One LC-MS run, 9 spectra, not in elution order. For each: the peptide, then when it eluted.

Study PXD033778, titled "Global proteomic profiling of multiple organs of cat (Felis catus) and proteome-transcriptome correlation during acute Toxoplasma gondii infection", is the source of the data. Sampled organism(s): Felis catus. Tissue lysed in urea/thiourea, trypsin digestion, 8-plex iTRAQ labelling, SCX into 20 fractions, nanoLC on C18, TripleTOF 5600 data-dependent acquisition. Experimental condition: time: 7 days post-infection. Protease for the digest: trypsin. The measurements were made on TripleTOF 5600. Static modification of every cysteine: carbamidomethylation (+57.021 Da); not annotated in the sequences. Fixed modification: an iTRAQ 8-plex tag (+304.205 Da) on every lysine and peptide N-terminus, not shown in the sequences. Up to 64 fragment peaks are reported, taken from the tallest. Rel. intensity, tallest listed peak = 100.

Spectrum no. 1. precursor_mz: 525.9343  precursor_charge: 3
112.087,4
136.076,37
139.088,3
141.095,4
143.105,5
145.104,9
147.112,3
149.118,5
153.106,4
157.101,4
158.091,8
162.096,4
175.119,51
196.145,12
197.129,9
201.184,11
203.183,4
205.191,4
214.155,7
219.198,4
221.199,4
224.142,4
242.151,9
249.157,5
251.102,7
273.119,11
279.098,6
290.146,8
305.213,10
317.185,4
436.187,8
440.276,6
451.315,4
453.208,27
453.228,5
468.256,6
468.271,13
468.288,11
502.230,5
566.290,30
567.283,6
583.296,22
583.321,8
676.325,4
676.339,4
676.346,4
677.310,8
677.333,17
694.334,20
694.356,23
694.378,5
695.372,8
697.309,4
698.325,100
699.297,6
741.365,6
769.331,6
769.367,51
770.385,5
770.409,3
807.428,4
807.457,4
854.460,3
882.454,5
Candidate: YDDAIQLYDR (99%)
Peaks accounted for:
* 175.119 = y1 +R
* 290.146 = y2 +D
* 453.208 = y3 +Y
* 566.290 = y4 +L
* 694.356 = y5 +Q
* 807.428 = y6 +I
* 468.271 = b1 +Y
* 583.296 = b2 +D
* 698.325 = b3 +D
* 769.367 = b4 +A
* 882.454 = b5 +I
* 158.091 = y1-NH3
* 273.119 = y2-NH3
* 436.187 = y3-NH3
* 676.339 = y5-H2O
* 677.333 = y5-NH3
* 440.276 = a1
* 741.365 = a4
* 214.155 = int(IQ-CO)
* 242.151 = int(IQ)
* 251.102 = int(YD-CO)
* 279.098 = int(YD)
* 112.087 = R-NH3 immonium
* 136.076 = Y immonium
* 305.213 = whole tag
tR = 33.0 min

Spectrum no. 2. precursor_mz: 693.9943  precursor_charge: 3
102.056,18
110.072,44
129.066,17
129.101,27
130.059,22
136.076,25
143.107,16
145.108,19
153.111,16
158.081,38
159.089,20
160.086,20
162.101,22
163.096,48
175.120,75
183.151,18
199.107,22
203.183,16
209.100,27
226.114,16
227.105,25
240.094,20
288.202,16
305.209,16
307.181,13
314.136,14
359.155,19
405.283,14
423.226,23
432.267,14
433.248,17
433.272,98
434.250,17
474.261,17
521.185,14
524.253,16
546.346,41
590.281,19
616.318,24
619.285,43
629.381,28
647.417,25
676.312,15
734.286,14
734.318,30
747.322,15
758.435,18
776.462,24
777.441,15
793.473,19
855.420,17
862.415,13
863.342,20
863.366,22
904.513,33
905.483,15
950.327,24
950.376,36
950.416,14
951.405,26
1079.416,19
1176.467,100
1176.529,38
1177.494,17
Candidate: QLTEQPESEDEWER (99%)
Peaks accounted for:
* 175.120 = y1 +R
* 619.285 = y4 +EWE
* 734.318 = y5 +D
* 863.342 = y6 +E
* 950.376 = y7 +S
* 1079.416 = y8 +E
* 1176.467 = y9 +P
* 433.272 = b1 +Q
* 546.346 = b2 +L
* 904.513 = b5 +TEQ
* 629.381 = b3-H2O
* 758.435 = b4-H2O
* 405.283 = a1
* 314.136 = int(PES)
* 359.155 = int(TEQ)
* 102.056 = E immonium
* 159.089 = W immonium
* 305.209 = whole tag
tR = 26.4 min

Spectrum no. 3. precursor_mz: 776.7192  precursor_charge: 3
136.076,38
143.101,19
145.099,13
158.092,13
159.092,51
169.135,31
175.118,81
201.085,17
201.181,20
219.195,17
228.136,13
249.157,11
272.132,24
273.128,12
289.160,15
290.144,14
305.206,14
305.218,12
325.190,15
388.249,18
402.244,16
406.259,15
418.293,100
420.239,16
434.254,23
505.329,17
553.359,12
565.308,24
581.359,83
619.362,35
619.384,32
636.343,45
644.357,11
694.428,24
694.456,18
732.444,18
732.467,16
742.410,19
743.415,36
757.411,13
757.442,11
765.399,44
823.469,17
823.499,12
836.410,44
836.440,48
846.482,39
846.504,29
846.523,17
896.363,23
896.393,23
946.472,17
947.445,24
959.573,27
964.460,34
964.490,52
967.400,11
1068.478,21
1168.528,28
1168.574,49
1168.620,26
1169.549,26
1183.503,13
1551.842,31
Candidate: LYLEDDDPVQAEAYINR (99%)
Peaks accounted for:
* 175.118 = y1 +R
* 289.160 = y2 +N
* 402.244 = y3 +I
* 565.308 = y4 +Y
* 636.343 = y5 +A
* 765.399 = y6 +E
* 836.440 = y7 +A
* 964.490 = y8 +Q
* 418.293 = b1 +L
* 581.359 = b2 +Y
* 694.456 = b3 +L
* 823.499 = b4 +E
* 1168.574 = b7 +DDD
* 158.092 = y1-NH3
* 272.132 = y2-NH3
* 946.472 = y8-H2O
* 947.445 = y8-NH3
* 553.359 = a2
* 201.085 = int(AE)
* 228.136 = int(VQ)
* 136.076 = Y immonium
tR = 39.7 min

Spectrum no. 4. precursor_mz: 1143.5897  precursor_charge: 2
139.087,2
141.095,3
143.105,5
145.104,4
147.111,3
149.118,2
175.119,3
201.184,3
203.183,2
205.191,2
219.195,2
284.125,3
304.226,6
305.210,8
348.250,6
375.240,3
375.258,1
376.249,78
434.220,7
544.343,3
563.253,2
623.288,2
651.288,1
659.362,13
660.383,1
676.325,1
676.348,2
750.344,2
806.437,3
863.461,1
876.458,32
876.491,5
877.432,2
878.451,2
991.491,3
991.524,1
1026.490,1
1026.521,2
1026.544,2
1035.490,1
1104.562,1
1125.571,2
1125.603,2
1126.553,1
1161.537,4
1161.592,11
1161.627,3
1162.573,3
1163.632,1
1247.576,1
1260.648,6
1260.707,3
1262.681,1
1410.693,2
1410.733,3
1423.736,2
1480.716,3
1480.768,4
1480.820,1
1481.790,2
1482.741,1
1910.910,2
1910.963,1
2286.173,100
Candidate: APADFGYVGIDSILEQMR (99%)
Peaks accounted for:
* 175.119 = y1 +R
* 434.220 = y3 +QM
* 563.253 = y4 +E
* 676.348 = y5 +L
* 876.458 = y7 +SI
* 991.491 = y8 +D
* 1104.562 = y9 +I
* 1161.592 = y10 +G
* 1260.648 = y11 +V
* 1423.736 = y12 +Y
* 1480.768 = y13 +G
* 1910.910 = y17
* 376.249 = b1 +A
* 544.343 = b3 +PA
* 659.362 = b4 +D
* 806.437 = b5 +F
* 863.461 = b6 +G
* 1026.521 = b7 +Y
* 1125.603 = b8 +V
* 1410.733 = b11 +GID
* 348.250 = a1
* 2286.173 = parent
* 284.125 = int(PAD)
tR = 52.2 min

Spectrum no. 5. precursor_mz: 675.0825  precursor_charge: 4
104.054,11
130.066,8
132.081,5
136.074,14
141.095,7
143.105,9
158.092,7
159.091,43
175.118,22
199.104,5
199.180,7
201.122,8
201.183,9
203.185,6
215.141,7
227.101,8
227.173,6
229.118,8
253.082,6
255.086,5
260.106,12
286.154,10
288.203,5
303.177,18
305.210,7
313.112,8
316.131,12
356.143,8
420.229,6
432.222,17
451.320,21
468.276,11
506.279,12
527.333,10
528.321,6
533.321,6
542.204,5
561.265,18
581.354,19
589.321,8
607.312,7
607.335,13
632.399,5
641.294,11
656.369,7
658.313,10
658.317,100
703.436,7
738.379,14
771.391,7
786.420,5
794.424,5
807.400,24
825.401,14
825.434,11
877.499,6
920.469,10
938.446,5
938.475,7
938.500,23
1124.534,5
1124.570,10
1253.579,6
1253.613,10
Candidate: GGSTMSLWEVMQSDLIPEEQR (99%)
Peaks accounted for:
* 175.118 = y1 +R
* 303.177 = y2 +Q
* 432.222 = y3 +E
* 561.265 = y4 +E
* 658.317 = y5 +P
* 771.391 = y6 +I
* 506.279 = b3 +GGS
* 607.335 = b4 +T
* 738.379 = b5 +M
* 825.401 = b6 +S
* 938.500 = b7 +L
* 1124.570 = b8 +W
* 1253.613 = b9 +E
* 158.092 = y1-NH3
* 286.154 = y2-NH3
* 641.294 = y5-NH3
* 589.321 = b4-H2O
* 807.400 = b6-H2O
* 920.469 = b7-H2O
* 201.122 = int(SL)
* 227.101 = int(PE)
* 229.118 = int(EV)
* 260.106 = int(MQ)
* 316.131 = int(WE)
* 356.143 = int(PEE)
* 104.054 = M immonium
* 159.091 = W immonium
* 305.210 = whole tag
tR = 51.8 min

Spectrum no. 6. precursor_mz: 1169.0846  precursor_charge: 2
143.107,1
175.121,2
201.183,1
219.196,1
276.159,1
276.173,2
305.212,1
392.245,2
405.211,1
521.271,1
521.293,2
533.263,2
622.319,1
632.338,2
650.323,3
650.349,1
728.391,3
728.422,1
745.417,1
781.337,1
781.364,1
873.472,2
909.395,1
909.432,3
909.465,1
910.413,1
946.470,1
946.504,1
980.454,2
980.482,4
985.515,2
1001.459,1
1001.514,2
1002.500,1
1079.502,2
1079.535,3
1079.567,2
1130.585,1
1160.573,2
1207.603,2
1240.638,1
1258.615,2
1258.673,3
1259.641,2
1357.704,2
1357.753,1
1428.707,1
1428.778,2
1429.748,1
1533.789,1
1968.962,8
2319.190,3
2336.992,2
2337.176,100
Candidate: SEEMQAVQQEQLVQETR (99%)
Peaks accounted for:
* 175.121 = y1 +R
* 405.211 = y3 +ET
* 533.263 = y4 +Q
* 632.338 = y5 +V
* 745.417 = y6 +L
* 873.472 = y7 +Q
* 1130.585 = y9 +QE
* 1258.615 = y10 +Q
* 1357.704 = y11 +V
* 392.245 = b1 +S
* 521.293 = b2 +E
* 650.323 = b3 +E
* 781.364 = b4 +M
* 909.432 = b5 +Q
* 980.454 = b6 +A
* 1079.535 = b7 +V
* 1207.603 = b8 +Q
* 728.391 = y6-NH3
* 985.515 = y8-NH3
* 1240.638 = y10-H2O
* 1160.573 = parent-NH3^2
* 2337.176 = parent
* 305.212 = whole tag
tR = 29.5 min

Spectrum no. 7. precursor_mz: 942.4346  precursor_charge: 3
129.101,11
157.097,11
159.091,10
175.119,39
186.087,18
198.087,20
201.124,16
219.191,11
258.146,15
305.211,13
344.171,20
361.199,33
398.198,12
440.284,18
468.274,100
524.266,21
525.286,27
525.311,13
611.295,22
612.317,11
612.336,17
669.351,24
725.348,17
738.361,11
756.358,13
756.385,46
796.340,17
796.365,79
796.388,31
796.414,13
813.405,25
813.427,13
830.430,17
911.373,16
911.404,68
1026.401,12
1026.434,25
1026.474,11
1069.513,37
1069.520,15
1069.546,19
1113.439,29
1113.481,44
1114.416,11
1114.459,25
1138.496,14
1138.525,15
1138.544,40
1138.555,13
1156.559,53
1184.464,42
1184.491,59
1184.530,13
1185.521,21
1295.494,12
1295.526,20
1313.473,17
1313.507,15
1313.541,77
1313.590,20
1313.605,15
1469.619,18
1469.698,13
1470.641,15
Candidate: YGSGSGQQSVTGVEASDDANSYWR (99%)
Peaks accounted for:
* 175.119 = y1 +R
* 361.199 = y2 +W
* 524.266 = y3 +Y
* 611.295 = y4 +S
* 725.348 = y5 +N
* 796.365 = y6 +A
* 911.404 = y7 +D
* 1026.434 = y8 +D
* 1113.439 = y9 +S
* 1184.491 = y10 +A
* 1313.541 = y11 +E
* 1469.619 = y13 +GV
* 468.274 = b1 +Y
* 612.336 = b3 +GS
* 669.351 = b4 +G
* 756.385 = b5 +S
* 813.405 = b6 +G
* 1069.520 = b8 +QQ
* 1156.559 = b9 +S
* 344.171 = y2-NH3
* 1295.526 = y11-H2O
* 1026.474 = y19-H2O^2
* 738.361 = b5-H2O
* 1138.544 = b9-H2O
* 440.284 = a1
* 129.101 = int(GV-CO)
* 157.097 = int(GV)
* 186.087 = int(GQ)
* 201.124 = int(VT)
* 258.146 = int(VTG)
* 159.091 = W immonium
* 305.211 = whole tag
tR = 30.7 min

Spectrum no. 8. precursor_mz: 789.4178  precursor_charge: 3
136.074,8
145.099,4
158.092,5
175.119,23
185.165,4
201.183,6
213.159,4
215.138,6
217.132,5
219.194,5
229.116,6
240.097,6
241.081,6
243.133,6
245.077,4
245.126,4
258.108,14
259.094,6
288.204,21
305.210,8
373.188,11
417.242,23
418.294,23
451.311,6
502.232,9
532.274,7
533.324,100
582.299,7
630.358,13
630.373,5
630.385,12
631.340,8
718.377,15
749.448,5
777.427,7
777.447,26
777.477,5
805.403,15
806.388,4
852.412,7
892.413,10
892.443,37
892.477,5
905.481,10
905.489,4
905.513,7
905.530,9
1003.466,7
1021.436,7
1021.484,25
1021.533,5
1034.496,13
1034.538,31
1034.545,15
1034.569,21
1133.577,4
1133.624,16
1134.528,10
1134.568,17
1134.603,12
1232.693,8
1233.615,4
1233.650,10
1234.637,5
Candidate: LDPFQEVVLESSSVDELR (99%)
Peaks accounted for:
* 175.119 = y1 +R
* 288.204 = y2 +L
* 417.242 = y3 +E
* 532.274 = y4 +D
* 631.340 = y5 +V
* 718.377 = y6 +S
* 805.403 = y7 +S
* 892.443 = y8 +S
* 1021.484 = y9 +E
* 1134.568 = y10 +L
* 1233.615 = y11 +V
* 418.294 = b1 +L
* 533.324 = b2 +D
* 630.373 = b3 +P
* 777.447 = b4 +F
* 905.513 = b5 +Q
* 1034.545 = b6 +E
* 1133.624 = b7 +V
* 1232.693 = b8 +V
* 158.092 = y1-NH3
* 1003.466 = y9-H2O
* 502.232 = y9-H2O^2
* 749.448 = a4
* 185.165 = int(VL-CO)
* 213.159 = int(VL)
* 215.138 = int(LE-CO)
* 240.097 = int(QE-H2O)
* 243.133 = int(LE)
* 245.077 = int(DE)
* 258.108 = int(QE)
* 373.188 = int(PFQ)
tR = 50.5 min

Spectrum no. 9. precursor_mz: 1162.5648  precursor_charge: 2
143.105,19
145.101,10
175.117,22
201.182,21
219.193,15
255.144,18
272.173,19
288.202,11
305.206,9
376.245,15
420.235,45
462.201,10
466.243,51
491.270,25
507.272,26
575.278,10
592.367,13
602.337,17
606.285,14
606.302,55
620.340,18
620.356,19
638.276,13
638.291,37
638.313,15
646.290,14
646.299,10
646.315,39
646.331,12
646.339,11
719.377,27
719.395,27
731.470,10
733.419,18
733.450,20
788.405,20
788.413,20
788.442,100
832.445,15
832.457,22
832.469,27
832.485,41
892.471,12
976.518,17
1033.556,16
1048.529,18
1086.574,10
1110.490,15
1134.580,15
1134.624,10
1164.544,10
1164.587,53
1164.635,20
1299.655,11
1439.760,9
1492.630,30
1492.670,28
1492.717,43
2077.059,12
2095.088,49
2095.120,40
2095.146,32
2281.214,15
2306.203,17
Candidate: ADDLLPLGDQTQDGDFGSR (99%)
Peaks accounted for:
* 175.117 = y1 +R
* 466.243 = y4 +FGS
* 638.291 = y6 +GD
* 1110.490 = y10
* 1492.670 = y14
* 376.245 = b1 +A
* 491.270 = b2 +D
* 606.302 = b3 +D
* 719.395 = b4 +L
* 832.469 = b5 +L
tR = 37.7 min